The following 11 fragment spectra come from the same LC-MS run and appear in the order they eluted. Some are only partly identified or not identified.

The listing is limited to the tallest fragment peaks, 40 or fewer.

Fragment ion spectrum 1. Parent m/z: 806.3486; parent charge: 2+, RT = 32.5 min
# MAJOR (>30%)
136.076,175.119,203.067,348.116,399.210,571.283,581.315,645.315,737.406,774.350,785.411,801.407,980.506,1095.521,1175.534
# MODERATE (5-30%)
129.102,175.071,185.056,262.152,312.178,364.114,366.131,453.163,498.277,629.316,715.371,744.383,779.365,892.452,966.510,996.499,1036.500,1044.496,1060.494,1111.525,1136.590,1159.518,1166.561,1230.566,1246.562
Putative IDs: {"DSYADGW(ox)GVM(ox)VSHR": "65%", "none of these": "35%"}
Observed mass: 1610.683 Da
Explained peaks:
* 136.08 = imm(Y)
* 175.07 = a2
* 175.12 = y1
* 185.06 = b2-H2O
* 203.07 = b2
* 312.18 = y2
* 348.12 = b3-H2O
* 366.13 = b3
* 399.21 = y3
* 498.28 = y4
* 581.32 = y5-CH4SO
* 645.32 = y5
* 737.41 = y7-CH4SO
* 744.38 = y6
* 774.35 = parent-CH4SO²⁺
* 801.41 = y7
* 996.50 = y9-CH4SO
* 1060.49 = y9
* 1111.53 = y10-CH4SO
* 1175.53 = y10
* 1246.56 = y11

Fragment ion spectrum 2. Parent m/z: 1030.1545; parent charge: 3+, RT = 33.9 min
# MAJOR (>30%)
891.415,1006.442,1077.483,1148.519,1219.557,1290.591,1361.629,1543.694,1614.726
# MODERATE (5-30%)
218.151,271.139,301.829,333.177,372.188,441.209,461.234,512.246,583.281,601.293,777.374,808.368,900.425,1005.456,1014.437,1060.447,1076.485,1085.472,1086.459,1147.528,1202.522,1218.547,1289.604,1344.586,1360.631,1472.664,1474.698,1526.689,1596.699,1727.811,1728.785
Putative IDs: {"AAQTSAADQDQKEQAAIAAAAADNSTQQN(deam)AK": "95%"}
Cleavages seen: 18 of 30 | Taxon: Sordaria macrospora | Observed mass: 3087.442 Da
Explained peaks:
* 218.15 = y2
* 271.14 = b3
* 333.18 = y3
* 372.19 = b4
* 441.21 = b5-H2O
* 461.23 = y4
* 512.25 = b6-H2O
* 583.28 = b7-H2O
* 601.29 = b7
* 777.37 = y7
* 891.42 = y8
* 1006.44 = y9
* 1060.45 = y10-NH3
* 1077.48 = y10
* 1147.53 = b24-H2O²⁺
* 1148.52 = y11
* 1202.52 = y12-NH3
* 1219.56 = y12
* 1290.59 = y13
* 1344.59 = b13
* 1361.63 = y14
* 1472.66 = b14
* 1474.70 = y15
* 1543.69 = b15
* 1614.73 = b16
* 1727.81 = b17

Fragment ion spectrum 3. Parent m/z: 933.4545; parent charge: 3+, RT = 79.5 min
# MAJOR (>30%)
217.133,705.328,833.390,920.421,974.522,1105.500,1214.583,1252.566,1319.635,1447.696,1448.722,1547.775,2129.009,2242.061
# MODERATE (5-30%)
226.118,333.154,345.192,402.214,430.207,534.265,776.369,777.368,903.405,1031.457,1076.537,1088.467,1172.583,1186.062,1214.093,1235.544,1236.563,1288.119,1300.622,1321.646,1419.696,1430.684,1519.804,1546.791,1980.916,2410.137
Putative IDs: {"AGPFGQLFRPDNFVFGQSGAGNNW(ox)AK": "70%", "none of these": "30%"}
Observed mass: 2797.342 Da
Explained peaks:
* 226.12 = b3
* 333.15 = internal FGQ
* 402.21 = y3-H2O
* 430.21 = b5
* 534.27 = y4
* 705.33 = y6
* 776.37 = y7
* 833.39 = y8
* 903.41 = y9-NH3
* 920.42 = y9
* 974.52 = b9
* 1031.46 = y10-NH3
* 1088.47 = y11-NH3
* 1105.50 = y11
* 1235.54 = y12-NH3
* 1252.57 = y12
* 1300.62 = b12
* 1430.68 = b13-NH3
* 1447.70 = b13
* 1546.79 = b14
* 1980.92 = y18

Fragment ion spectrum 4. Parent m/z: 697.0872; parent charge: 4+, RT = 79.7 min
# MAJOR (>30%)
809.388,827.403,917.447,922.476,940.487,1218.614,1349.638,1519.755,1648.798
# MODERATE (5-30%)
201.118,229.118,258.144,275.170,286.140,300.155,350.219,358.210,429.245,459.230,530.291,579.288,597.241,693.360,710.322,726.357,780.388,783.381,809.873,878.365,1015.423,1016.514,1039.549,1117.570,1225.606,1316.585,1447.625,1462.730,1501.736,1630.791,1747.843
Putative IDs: {"VIHDNFTIVEGLMTTVHSYTAT(ph)QK": "65%", "VIHDNFTIVEGLMTTVHSYT(ph)ATQK": "25%", "VIHDNFTIVEGLMTTVHS(ph)YTATQK": "10%"}
Taxon: Sordaria macrospora | Observed mass: 2784.320 Da
Explained peaks (best match):
* 229.12 = internal VE
* 258.14 = y2-NH3
* 275.17 = y2
* 286.14 = internal VEG
* 300.16 = internal EGL
* 350.22 = b3
* 358.21 = y3-H3PO4
* 429.25 = y4-H3PO4
* 459.23 = y8-H3PO4²⁺
* 530.29 = y5-H3PO4
* 579.29 = b5
* 693.36 = y6-H3PO4
* 726.36 = b6
* 780.39 = y7-H3PO4
* 809.39 = b7-H2O
* 827.40 = b7
* 878.37 = y7
* 917.45 = y8-H3PO4
* 922.48 = b8-H2O
* 940.49 = b8
* 1015.42 = y8
* 1016.51 = y9-H3PO4
* 1039.55 = b9
* 1117.57 = y10-H3PO4
* 1218.61 = y11-H3PO4
* 1316.59 = y11
* 1349.64 = y12-H3PO4
* 1447.63 = y12
* 1462.73 = y13-H3PO4
* 1519.76 = y14-H3PO4
* 1648.80 = y15-H3PO4

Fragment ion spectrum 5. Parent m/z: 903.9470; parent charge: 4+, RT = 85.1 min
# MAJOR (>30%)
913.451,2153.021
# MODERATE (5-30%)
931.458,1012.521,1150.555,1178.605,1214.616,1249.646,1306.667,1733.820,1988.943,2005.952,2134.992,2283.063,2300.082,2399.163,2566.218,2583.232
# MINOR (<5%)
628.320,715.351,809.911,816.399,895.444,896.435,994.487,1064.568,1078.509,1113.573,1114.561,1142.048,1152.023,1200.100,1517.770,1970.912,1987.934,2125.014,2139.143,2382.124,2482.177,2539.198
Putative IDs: {"HTRPGLLSMANAGPNTNGSQ(-nh3)FFVTTVPTSWLDGR": "25%", "HTRPGLLSMANAGPNTN(-nh3)GSQFFVTTVPTSWLDGR": "15%", "none of these": "60%"}
Observed mass: 3611.759 Da
Explained peaks (best match):
* 628.32 = y5-H2O
* 715.35 = y6-H2O
* 809.91 = b16²⁺
* 816.40 = y7-H2O
* 895.44 = b18²⁺
* 913.45 = y8-H2O
* 931.46 = y8
* 994.49 = b20²⁺
* 1012.52 = y9-H2O
* 1064.57 = b10
* 1113.57 = y10-H2O
* 1114.56 = y10-NH3
* 1178.61 = b11
* 1214.62 = y11-H2O
* 1249.65 = b12
* 1306.67 = b13
* 1517.77 = b15
* 1970.91 = b20-NH3
* 1987.93 = b20
* 2134.99 = b21
* 2482.18 = b24
* 2566.22 = b25-NH3
* 2583.23 = b25

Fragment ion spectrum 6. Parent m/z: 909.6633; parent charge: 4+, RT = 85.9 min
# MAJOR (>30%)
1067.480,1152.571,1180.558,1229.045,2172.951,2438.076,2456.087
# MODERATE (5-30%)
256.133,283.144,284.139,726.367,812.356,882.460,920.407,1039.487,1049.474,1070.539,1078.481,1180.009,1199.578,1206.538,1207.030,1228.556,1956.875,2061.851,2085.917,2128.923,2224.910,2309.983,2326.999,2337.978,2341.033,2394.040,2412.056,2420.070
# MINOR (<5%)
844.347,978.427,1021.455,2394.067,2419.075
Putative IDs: {"FYTERDPSAIPWSETGADYIVESTGVFTTTEK plus a calcium ion in place of two protons (+37.947 Da), site not determined": "40%", "none of these": "60%"}
Observed mass: 3634.624 Da
Explained peaks:
* 283.14 = a2
* 284.14 = internal PW
* 726.37 = y6
* 812.36 = b6
* 882.46 = y8
* 978.43 = b8-H2O
* 1039.49 = a9
* 1049.47 = b9-H2O
* 1067.48 = b9
* 1070.54 = y10
* 1152.57 = a10
* 1180.01 = y21²⁺
* 1180.56 = b10
* 1199.58 = y11
* 1228.56 = y22²⁺
* 1956.88 = y18
* 2061.85 = b18
* 2085.92 = y19
* 2172.95 = y20
* 2224.91 = b19
* 2337.98 = b20
* 2341.03 = y21-H2O
* 2419.08 = b21-H2O
* 2420.07 = b21-H2O iso1
* 2438.08 = y22-H2O
* 2456.09 = y22

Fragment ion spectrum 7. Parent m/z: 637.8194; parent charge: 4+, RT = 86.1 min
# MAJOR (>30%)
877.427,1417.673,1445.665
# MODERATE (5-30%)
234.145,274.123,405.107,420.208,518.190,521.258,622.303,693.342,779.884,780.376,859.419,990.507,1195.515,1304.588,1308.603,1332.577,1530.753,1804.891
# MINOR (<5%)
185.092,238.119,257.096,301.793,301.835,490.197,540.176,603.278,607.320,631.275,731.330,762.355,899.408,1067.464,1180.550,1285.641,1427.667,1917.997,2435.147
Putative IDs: {"IC(cam)EDILSVLDQHLIPSATTGESK with a sodium ion in place of a proton (+21.982 Da); the site is not settled": "90%"}
Taxon: Sordaria macrospora | Observed mass: 2547.248 Da
Explained peaks:
* 185.09 = internal PS
* 234.15 = y2
* 274.12 = b2
* 405.11 = internal C(cam)ED
* 420.21 = y4
* 490.20 = a4
* 518.19 = b4
* 521.26 = y5
* 603.28 = a5
* 622.30 = y6
* 631.28 = b5
* 693.34 = y7
* 762.36 = y8-H2O
* 779.88 = b13²⁺
* 780.38 = y8
* 859.42 = y9-H2O
* 877.43 = y9
* 990.51 = y10
* 1180.55 = b10
* 1308.60 = b11
* 1417.67 = a12
* 1427.67 = b12-H2O
* 1445.67 = b12
* 1804.89 = y17
* 1918.00 = y18
* 2435.15 = y22

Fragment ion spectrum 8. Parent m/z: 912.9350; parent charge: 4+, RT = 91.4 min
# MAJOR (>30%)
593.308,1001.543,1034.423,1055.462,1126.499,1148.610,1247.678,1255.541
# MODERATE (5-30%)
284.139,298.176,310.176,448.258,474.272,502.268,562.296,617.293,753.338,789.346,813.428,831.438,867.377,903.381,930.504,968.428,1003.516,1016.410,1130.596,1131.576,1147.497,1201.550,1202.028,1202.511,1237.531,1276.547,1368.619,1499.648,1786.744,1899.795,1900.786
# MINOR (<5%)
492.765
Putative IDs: {"KVGYNPATVAFVPISGFN(deam)GDNMLEASTNC(cam)PWYK": "60%", "KVGYNPATVAFVPISGFNGDN(deam)MLEASTNC(cam)PWYK": "25%", "none of these": "15%"}
Taxon: Sordaria macrospora | Observed mass: 3647.711 Da
Explained peaks (best match):
* 284.14 = internal PW
* 298.18 = internal PIS
* 310.18 = y2
* 448.26 = b4
* 492.77 = b10-NH3²⁺
* 502.27 = internal PISGF
* 562.30 = b5
* 593.31 = y4
* 617.29 = internal PISGFN(deam)
* 753.34 = y5
* 813.43 = b8-H2O
* 831.44 = b8
* 867.38 = y6
* 930.50 = b9
* 968.43 = y7
* 1001.54 = b10
* 1055.46 = y8
* 1126.50 = y9
* 1130.60 = b11-H2O
* 1131.58 = b11-NH3
* 1148.61 = b11
* 1237.53 = y10-H2O
* 1247.68 = b12
* 1255.54 = y10
* 1368.62 = y11
* 1900.79 = y16

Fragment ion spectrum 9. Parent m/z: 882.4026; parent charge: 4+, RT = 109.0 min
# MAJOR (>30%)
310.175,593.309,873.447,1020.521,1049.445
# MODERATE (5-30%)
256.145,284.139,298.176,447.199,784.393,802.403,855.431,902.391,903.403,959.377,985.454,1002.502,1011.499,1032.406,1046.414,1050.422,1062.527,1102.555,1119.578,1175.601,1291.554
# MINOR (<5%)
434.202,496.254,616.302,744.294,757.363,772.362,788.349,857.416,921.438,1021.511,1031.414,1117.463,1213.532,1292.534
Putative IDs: {"VGYNPATVAFVPISGFNGDNM(ox)LEASTNC(triox)PWYK": "40%", "none of these": "60%"}
Observed mass: 3525.581 Da
Explained peaks:
* 256.15 = internal PW-CO
* 284.14 = internal PW
* 298.18 = internal PIS
* 310.18 = y2
* 434.20 = b4
* 447.20 = internal PWY
* 496.25 = y3
* 593.31 = y4
* 744.29 = y5
* 784.39 = b8-H2O
* 802.40 = b8
* 855.43 = b9-H2O
* 873.45 = b9
* 959.38 = y7
* 1002.50 = b10-H2O
* 1020.52 = b10
* 1046.41 = y8
* 1102.56 = b11-NH3
* 1117.46 = y9
* 1119.58 = b11

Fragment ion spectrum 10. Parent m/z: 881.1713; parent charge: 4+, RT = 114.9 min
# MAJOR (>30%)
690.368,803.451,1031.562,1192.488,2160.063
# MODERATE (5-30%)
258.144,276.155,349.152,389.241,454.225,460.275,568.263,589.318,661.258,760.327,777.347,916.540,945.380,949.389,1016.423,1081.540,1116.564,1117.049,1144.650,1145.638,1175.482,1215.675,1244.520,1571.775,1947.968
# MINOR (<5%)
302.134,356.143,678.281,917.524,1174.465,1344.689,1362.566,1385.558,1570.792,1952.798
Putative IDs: {"YGQSAGNVGDEGGVAPDIQNPEEALDLITEAIEK and a sodium ion in place of a proton (+21.982 Da), position not fixed by the fragments": "90%"}
Taxon: Sordaria macrospora | Observed mass: 3520.656 Da
Explained peaks:
* 258.14 = y2-H2O
* 276.16 = y2
* 302.13 = internal TEA
* 349.15 = b3
* 389.24 = y3
* 454.23 = internal PDIQ
* 460.28 = y4
* 589.32 = y5
* 661.26 = b7-NH3
* 678.28 = b7
* 690.37 = y6
* 760.33 = b8-NH3
* 777.35 = b8
* 803.45 = y7
* 916.54 = y8
* 949.39 = b10
* 1031.56 = y9
* 1144.65 = y10
* 1174.47 = b13-H2O
* 1175.48 = b13-NH3
* 1192.49 = b13
* 1215.68 = y11
* 1362.57 = b15
* 1947.97 = y17
* 2160.06 = y19

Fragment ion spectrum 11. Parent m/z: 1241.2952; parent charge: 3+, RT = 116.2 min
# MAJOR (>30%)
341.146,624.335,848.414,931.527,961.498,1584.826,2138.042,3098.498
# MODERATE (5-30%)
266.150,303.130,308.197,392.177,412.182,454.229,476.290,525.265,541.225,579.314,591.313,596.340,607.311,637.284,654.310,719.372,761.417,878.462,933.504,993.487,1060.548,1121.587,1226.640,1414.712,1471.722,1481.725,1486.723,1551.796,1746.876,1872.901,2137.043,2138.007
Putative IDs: {"VAPDQLPPLPANEELPPAPIDSSIDKW(diox)FFISGASA": "35%", "none of these": "65%"}
Observed mass: 3720.864 Da
Explained peaks:
* 266.15 = internal PPA
* 303.13 = internal SGAS
* 308.20 = internal LPP
* 341.15 = internal PDQ
* 392.18 = y5
* 412.18 = internal APDQ
* 454.23 = internal PDQL
* 541.23 = internal PANEE
* 591.31 = internal PPAPID
* 596.34 = a6
* 607.31 = b6-NH3
* 624.34 = b6
* 654.31 = internal PANEEL
* 931.53 = b9
* 1584.83 = b15
* 1872.90 = y17
* 2138.04 = y20

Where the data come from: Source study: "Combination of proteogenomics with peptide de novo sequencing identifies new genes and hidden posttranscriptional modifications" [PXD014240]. Sample origin: Sordaria macrospora. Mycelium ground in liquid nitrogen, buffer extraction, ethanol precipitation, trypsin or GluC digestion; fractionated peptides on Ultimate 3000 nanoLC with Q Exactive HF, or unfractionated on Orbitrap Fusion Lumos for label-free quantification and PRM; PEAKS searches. Proteolytic enzyme: trypsin.